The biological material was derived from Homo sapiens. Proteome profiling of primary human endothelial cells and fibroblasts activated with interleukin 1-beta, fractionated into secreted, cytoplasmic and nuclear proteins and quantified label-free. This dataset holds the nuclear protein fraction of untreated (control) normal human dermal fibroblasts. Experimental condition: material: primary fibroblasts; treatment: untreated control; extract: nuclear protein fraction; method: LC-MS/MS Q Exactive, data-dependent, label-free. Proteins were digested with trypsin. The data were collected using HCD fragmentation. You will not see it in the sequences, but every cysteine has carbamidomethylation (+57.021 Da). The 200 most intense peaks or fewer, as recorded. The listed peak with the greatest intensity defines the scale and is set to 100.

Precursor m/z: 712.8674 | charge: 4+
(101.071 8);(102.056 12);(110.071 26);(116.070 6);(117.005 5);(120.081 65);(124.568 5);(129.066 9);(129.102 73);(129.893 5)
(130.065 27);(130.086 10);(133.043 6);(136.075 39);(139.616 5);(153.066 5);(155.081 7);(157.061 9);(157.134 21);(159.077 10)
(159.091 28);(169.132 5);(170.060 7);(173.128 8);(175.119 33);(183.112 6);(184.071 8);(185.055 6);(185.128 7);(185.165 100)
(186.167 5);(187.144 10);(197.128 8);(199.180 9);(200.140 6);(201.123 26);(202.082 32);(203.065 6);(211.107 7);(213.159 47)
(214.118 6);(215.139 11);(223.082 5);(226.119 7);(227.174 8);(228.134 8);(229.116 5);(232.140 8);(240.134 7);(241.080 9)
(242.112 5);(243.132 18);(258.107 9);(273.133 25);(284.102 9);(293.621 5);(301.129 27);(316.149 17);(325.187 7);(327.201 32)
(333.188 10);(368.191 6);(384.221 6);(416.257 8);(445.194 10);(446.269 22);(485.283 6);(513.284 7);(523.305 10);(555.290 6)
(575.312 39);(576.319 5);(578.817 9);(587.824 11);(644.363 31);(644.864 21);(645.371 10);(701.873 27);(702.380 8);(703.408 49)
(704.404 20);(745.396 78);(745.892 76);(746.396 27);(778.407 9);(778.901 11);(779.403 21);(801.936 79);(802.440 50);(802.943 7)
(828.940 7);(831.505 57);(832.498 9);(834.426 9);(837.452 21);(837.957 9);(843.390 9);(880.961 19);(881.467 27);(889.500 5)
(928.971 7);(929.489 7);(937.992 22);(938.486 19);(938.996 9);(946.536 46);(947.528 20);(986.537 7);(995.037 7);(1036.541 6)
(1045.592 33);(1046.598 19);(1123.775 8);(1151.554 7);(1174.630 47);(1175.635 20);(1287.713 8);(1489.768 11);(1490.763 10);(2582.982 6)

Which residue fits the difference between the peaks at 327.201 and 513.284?
Difference 186.083, in line with tryptophan (W) (residue mass 186.079).

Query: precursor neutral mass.
With 1.00728 as the proton mass, (m/z − 1.00728) × 4 = 2847.440 Da.

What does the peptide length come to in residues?
25 amino acid residues.

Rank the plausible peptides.
LVNWSCTLNSAISDIEVDKKELTGR, probability 99%

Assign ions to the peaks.
175.119 y1
232.140 y2
333.188 y3
446.269 y4
575.312 y5
703.408 y6
831.505 y7
416.257 y7 2+
946.536 y8
1045.592 y9
523.305 y9 2+
1174.630 y10
587.824 y10 2+
1287.713 y11
644.363 y11 2+
701.873 y12 2+
1489.768 y13
745.396 y13 2+
801.936 y14 2+
837.452 y15 2+
880.961 y16 2+
937.992 y17 2+
779.403 y21 3+
213.159 b2
327.201 b3
513.284 b4
929.489 y8-NH3
578.817 y10-H2O 2+
828.940 y15-NH3 2+
928.971 y17-H2O 2+
1036.541 y19-NH3 2+
843.390 b7-H2O
185.165 a2
485.283 a4
157.134 internal AI-CO
159.077 internal SA
173.128 internal IS-CO
183.112 internal IS-H2O
184.071 internal NS-H2O
185.055 internal SD-H2O
185.128 internal AI
187.144 internal TL-CO
197.128 internal TL-H2O
200.140 internal LN-CO
201.123 internal IS
202.082 internal NS
203.065 internal SD
214.118 internal VN
215.139 internal TL
228.134 internal LN
229.116 internal DI
243.132 internal IE
273.133 internal NW-CO
301.129 internal NW
316.149 internal ISD
445.194 internal SDIE
102.056 E immonium
133.043 C(cam) immonium
159.091 W immonium
186.167 a2 iso1
576.319 y5 iso1
644.864 y11 2+ iso1
645.371 y11 2+ iso2
702.380 y12 2+ iso1
745.892 y13 2+ iso1
746.396 y13 2+ iso2
802.440 y14 2+ iso1
802.943 y14 2+ iso2
837.957 y15 2+ iso1
881.467 y16 2+ iso1
938.486 y17 2+ iso1
938.996 y17 2+ iso2
1046.598 y9 iso1
1175.635 y10 iso1
1490.763 y13 iso1